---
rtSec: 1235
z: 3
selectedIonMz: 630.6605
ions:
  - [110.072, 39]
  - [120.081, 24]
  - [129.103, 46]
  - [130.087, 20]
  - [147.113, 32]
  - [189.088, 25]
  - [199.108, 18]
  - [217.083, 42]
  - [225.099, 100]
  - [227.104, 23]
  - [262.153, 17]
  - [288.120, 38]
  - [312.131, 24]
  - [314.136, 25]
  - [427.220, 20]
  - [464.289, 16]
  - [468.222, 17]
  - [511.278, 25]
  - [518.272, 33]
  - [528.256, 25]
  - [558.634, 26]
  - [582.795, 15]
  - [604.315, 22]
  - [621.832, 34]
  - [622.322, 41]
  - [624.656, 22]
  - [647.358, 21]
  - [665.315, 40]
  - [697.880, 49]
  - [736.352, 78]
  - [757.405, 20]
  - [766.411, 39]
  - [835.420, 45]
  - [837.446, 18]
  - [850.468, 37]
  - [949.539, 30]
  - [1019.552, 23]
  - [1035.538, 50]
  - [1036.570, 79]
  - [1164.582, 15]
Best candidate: SEAAHTSVSFLRPMAGTK [fairly high]
PTMs: none
Calculated mass: 1888.9465 Da
Mass error: +6.9 ppm
Backbone bonds with an ion: 7 of 17
From protein: Cytochrome c oxidase subunit 1 (DVU_1815, Q72B23)
Protein positions: 2-19
Organism: Nitratidesulfovibrio vulgaris
Precursor neutral mass: 1888.960 Da
Residues the ladder does not order: S1-E2, S7-R12, P13-T17
Fragment ions: 147.113 = y1, 604.315 = y6, 647.358 = y12(2+), 697.880 = y13(2+), 766.411 = y14(2+), 837.446 = y16(2+), 558.634 = y16(3+), 217.083 = b2, 288.120 = b3, 129.103 = y1-H2O, 130.087 = y1-NH3, 757.405 = y14-H2O(2+), 189.088 = a2, 624.656 = p-H2O(3+), 110.072 = Imm-H, 120.081 = Imm-F
Further peaks fit a co-eluting peptide: SHSVTVADAFVK, 2+, precursor 630.84. Ions: 225.099 = b2, 312.131 = b3, 464.289 = y4, 850.468 = y8, 949.539 = y9, 1036.570 = y10

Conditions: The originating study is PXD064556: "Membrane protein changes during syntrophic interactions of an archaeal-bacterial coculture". Species in the dataset: Nitratidesulfovibrio vulgaris str. Hildenborough and Methanococcus maripaludis S2. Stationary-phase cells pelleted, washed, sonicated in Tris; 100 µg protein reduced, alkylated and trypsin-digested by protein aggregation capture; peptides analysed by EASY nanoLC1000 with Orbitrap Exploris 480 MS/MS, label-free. Recorded for this sample: material: whole cells; medium: CCMA medium, anaerobic, 37 °C; time: stationary phase. Peptides were generated by digestion with trypsin. Acquisition: HCD on Orbitrap Exploris 480.